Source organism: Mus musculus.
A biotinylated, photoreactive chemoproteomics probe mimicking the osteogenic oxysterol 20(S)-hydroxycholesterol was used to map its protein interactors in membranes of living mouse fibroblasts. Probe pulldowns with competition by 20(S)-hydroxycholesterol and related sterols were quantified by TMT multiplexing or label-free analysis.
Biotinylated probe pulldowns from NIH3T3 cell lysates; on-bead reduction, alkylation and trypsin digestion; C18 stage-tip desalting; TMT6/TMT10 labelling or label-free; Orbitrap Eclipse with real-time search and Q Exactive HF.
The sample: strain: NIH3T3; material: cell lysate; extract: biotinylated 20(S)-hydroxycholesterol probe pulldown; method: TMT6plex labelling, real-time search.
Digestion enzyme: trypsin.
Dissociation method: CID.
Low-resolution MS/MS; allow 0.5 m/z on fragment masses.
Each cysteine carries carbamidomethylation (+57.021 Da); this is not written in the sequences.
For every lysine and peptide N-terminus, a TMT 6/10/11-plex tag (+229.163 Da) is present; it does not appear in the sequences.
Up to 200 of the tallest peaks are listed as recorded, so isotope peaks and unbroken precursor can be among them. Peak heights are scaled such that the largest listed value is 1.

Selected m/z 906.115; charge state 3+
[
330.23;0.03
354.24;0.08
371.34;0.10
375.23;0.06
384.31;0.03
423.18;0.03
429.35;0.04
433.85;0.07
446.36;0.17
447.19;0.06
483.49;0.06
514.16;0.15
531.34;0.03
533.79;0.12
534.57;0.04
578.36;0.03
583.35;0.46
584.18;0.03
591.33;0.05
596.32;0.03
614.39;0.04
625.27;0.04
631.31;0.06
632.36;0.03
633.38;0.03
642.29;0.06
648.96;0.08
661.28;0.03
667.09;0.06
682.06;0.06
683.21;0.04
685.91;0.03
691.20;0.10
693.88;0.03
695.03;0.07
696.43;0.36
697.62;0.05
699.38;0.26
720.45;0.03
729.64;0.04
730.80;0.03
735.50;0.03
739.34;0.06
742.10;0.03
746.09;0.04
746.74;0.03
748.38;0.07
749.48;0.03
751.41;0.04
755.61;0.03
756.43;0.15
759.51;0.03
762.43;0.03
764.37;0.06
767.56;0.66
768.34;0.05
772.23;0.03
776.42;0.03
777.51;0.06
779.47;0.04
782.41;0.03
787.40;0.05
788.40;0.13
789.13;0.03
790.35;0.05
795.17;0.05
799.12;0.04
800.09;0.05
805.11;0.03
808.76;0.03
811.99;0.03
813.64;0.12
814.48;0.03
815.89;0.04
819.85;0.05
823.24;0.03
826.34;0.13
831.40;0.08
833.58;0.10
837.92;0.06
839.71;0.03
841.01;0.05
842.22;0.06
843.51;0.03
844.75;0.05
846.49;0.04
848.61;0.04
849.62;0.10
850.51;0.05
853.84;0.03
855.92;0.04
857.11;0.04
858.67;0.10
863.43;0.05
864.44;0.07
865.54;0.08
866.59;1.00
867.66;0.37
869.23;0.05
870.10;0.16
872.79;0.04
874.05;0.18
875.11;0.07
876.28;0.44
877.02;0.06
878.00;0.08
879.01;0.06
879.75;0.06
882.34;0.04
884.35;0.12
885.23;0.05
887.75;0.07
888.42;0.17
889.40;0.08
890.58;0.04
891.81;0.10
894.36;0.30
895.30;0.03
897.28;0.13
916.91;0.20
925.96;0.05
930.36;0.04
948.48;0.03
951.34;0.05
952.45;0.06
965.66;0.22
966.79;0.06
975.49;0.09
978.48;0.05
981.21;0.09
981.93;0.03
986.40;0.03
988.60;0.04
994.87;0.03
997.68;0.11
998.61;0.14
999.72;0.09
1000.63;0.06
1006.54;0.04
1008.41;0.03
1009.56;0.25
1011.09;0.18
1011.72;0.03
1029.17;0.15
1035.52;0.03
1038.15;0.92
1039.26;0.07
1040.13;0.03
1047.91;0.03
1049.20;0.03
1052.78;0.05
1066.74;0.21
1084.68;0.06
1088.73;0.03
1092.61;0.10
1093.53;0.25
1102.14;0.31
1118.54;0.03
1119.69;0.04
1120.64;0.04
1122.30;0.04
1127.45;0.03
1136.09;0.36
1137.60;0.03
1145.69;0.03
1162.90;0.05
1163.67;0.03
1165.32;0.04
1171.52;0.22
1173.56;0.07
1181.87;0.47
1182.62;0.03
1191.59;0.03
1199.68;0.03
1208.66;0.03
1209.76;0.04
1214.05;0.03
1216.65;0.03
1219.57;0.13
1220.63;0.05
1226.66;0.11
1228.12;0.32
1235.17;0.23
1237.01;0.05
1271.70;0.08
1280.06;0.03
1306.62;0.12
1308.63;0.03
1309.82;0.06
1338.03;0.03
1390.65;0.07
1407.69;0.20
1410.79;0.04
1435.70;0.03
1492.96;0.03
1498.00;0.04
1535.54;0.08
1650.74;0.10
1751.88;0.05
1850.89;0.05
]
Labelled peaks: no ion series assigned
Match: no peptide assigned
Precursor neutral mass: 2715.323 Da